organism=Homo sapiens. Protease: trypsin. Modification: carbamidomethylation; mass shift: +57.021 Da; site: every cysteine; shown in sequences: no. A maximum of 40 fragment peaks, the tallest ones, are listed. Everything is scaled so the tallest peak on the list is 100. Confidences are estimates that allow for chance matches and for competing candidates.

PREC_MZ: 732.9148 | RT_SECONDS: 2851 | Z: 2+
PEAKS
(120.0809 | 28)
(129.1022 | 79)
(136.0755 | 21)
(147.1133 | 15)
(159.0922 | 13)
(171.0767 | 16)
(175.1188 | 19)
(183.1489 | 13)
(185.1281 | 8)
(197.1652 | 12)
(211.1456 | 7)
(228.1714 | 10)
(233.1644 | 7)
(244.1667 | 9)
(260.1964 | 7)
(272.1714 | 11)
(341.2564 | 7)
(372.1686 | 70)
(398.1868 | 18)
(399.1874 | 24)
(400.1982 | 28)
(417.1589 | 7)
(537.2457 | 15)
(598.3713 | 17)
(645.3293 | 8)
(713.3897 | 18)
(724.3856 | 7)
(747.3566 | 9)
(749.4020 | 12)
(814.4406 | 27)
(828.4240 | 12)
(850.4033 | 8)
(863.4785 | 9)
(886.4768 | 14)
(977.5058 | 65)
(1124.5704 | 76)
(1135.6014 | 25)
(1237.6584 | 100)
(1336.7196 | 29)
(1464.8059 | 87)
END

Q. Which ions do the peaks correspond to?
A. 175.12 [y1 +R] | 272.17 [y2 +P] | 598.37 [y5 +LVN] | 713.39 [y6 +D] | 814.44 [y7 +T] | 977.51 [y8 +Y] | 1124.57 [y9 +F] | 1237.66 [y10 +L] | 1336.72 [y11 +V] | 228.17 [b2 +KV] | 341.26 [b3 +L] | 211.15 [b2-NH3] | 120.08 [imm(F)] | 136.08 [imm(Y)]

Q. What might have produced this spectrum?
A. KVLFYTDLVNPR
Match confidence: firm, 99%